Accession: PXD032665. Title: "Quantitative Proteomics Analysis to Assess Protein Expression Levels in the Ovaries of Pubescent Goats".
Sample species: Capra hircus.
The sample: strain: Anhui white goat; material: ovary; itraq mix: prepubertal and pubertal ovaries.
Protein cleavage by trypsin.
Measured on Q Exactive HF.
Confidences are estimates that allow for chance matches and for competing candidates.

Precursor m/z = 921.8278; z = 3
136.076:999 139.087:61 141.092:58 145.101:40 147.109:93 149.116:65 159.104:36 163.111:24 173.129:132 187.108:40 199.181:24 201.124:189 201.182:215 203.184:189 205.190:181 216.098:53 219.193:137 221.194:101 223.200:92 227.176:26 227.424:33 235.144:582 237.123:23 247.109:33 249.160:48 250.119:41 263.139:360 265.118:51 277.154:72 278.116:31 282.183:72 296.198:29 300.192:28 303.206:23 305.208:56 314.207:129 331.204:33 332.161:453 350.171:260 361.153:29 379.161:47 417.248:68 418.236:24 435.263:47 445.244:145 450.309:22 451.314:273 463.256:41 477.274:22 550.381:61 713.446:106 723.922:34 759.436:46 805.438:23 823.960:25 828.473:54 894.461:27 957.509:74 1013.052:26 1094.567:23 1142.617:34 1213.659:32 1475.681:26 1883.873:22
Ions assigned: y1 at 451.314, y2 at 550.381, y3 at 713.446, y4 at 828.473, y5 at 957.509, y7^2 at 723.922, y8^2 at 759.436, y9^2 at 823.960, y12^2 at 1013.052, y13^2 at 1094.567, y15^3 at 805.438, b2 at 263.139, b3 at 350.171, b4 at 463.256, y14-NH3^2 at 1142.617, b3-H2O at 332.161, b4-H2O at 445.244, a2 at 235.144, int(SL-CO) at 173.129, int(VS) at 187.108, int(LI-CO) at 199.181, int(SL) at 201.124, int(TN) at 216.098, int(LI) at 227.176, int(YT-CO) at 237.123, int(YT-H2O) at 247.109, int(IY-CO) at 249.160, int(YT) at 265.118, int(IY) at 277.154, int(SLI-H2O) at 296.198, int(VSL) at 300.192, int(SLI) at 314.207, int(YTN) at 379.161, imm(Y) at 136.076
Assignment: YVSLIYTNYEAGK[iTRAQ8plex]EDYVK[iTRAQ8plex]
Match confidence: 0.99
PTMs: an iTRAQ 8-plex tag on K13 and an iTRAQ 8-plex tag on K18
Matched intensity: 70%
Protein's organism: Capra hircus